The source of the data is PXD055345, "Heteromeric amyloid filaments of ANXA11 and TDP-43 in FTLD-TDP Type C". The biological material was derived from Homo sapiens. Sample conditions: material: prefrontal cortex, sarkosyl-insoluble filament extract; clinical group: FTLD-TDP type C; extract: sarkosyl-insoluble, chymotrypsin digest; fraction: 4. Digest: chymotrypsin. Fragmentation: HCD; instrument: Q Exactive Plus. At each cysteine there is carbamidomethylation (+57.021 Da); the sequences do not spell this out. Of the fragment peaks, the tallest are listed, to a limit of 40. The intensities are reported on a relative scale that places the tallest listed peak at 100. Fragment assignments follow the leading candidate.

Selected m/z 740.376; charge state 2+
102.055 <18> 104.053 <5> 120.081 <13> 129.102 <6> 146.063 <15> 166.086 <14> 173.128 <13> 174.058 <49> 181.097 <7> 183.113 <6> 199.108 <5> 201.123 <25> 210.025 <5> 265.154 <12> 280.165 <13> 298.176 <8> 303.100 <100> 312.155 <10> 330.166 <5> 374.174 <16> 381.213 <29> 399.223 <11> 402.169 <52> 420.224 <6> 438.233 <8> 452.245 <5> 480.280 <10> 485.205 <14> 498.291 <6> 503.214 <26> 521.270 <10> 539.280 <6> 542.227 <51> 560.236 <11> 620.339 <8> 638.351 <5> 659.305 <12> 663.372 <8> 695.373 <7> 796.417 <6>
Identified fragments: 166.09 -> y1, 265.15 -> y2, 663.37 -> y6, 174.06 -> b1, 303.10 -> b2, 402.17 -> b3, 503.21 -> b4, 560.24 -> b5, 659.31 -> b6, 485.21 -> b4-H2O, 542.23 -> b5-H2O, 146.06 -> a1, 374.17 -> a3, 173.13 -> internal-VT-CO, 181.10 -> internal-PT-H2O, 183.11 -> internal-VT-H2O, 199.11 -> internal-PT, 201.12 -> internal-VT, 280.17 -> internal-PTV-H2O, 298.18 -> internal-PTV, 312.16 -> internal-EVT-H2O, 330.17 -> internal-EVT, 399.22 -> internal-PTVT, 498.29 -> internal-PTVTV, 102.06 -> immonium E, 104.05 -> immonium M, 120.08 -> immonium F
Suggested sequence: (ac)-MEVTGVSAPTVTVF - 0.99
Modified residues: acetylation on the N-terminus | Elemental formula: C66H106N14O22S | Explained intensity: 83% | Backbone bonds with an ion: 9 of 13 | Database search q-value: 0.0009 | From protein: Tubulin-folding cofactor B (TBCB, Q99426) | Protein positions: 1-14 | Protein's organism: Homo sapiens | Precursor neutral mass: 1478.737 Da